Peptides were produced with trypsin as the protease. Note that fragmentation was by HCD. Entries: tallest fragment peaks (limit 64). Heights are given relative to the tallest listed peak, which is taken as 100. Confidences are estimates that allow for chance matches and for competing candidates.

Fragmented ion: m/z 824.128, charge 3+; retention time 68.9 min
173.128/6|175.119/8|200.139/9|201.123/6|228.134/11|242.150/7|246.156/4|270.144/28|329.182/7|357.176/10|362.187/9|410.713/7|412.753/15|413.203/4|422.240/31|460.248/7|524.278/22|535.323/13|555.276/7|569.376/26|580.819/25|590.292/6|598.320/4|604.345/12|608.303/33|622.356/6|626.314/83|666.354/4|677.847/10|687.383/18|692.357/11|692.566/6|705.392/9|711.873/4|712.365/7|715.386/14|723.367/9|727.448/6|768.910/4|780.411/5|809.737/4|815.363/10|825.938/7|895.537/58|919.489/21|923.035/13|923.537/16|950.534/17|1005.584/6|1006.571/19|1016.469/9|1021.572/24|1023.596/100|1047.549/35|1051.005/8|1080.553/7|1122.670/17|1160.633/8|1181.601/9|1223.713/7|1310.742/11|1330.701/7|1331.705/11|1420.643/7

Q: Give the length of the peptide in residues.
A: It has 25 residues.

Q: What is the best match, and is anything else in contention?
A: PATPTSAPPVQISTVQAPGTPIIAR, probability 0.99

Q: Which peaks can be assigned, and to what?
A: int IS-CO = 173.128 | y1 = 175.119 | int VQ-CO = 200.139 | int IS = 201.123 | int VQ = 228.134 | a3 = 242.150 | y2 = 246.156 | b3 = 270.144 | int QIS = 329.182 | int PTSA = 357.176 | y8(2+) = 412.753 | int PPVQ = 422.240 | int PPVQI = 535.323 | b6 = 555.276 | y5 = 569.376 | a7 = 598.320 | b7-H2O = 608.303 | int PPVQIS = 622.356 | b7 = 626.314 | b8 = 723.367 | y7 = 727.448 | y9 = 895.537 | b10 = 919.489 | y18(2+) = 923.035 | y18(2+) isotope = 923.537 | y10-H2O = 1005.584 | y10-NH3 = 1006.571 | y10 = 1023.596 | b11 = 1047.549 | y11 = 1122.670 | b12 = 1160.633 | y12 = 1223.713 | y13 = 1310.742 | b14-H2O = 1330.701 | b14-H2O isotope = 1331.705